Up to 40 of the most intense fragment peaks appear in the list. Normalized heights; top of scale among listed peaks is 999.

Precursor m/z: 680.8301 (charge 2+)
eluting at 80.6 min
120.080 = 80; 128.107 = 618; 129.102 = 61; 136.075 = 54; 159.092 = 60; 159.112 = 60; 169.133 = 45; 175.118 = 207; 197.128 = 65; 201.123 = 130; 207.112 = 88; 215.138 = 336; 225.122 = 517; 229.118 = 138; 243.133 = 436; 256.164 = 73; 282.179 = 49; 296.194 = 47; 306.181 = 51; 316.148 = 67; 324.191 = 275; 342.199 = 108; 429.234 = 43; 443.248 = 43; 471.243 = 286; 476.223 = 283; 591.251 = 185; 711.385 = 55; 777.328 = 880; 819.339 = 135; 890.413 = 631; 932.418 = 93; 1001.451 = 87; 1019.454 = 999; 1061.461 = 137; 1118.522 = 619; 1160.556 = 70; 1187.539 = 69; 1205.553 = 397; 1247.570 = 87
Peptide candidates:
#1 (+42.01)-LSVEIWDWDR (confidence 0.99)
Modifications: acetylation on the N-terminus
Mass error: -0.2 ppm
Matched intensity: 86%
Bond coverage: 8 of 9
Species: Homo sapiens
Matched peaks: 175.118 y_1+ +R; 476.223 y_3+ +WD; 591.251 y_4+ +D; 777.328 y_5+ +W; 890.413 y_6+ +I; 1019.454 y_7+ +E; 1118.522 y_8+ +V; 1205.553 y_9+ +S; 243.133 b_2+ +(+42.01)-LS; 342.199 b_3+ +V; 471.243 b_4+ +E; 1001.451 y_7-H2O+; 1187.539 y_9-H2O+; 225.122 b_2-H2O+; 324.191 b_3-H2O+; 128.107 a_1+; 215.138 a_2+; 443.248 a_4+; 201.123 internal-VE-CO; 229.118 internal-VE; 316.148 internal-SVE; 429.234 internal-SVEI; 159.092 imm W

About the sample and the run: Taxon: Homo sapiens. Proteolytic enzyme: trypsin. Ions fragmented via HCD.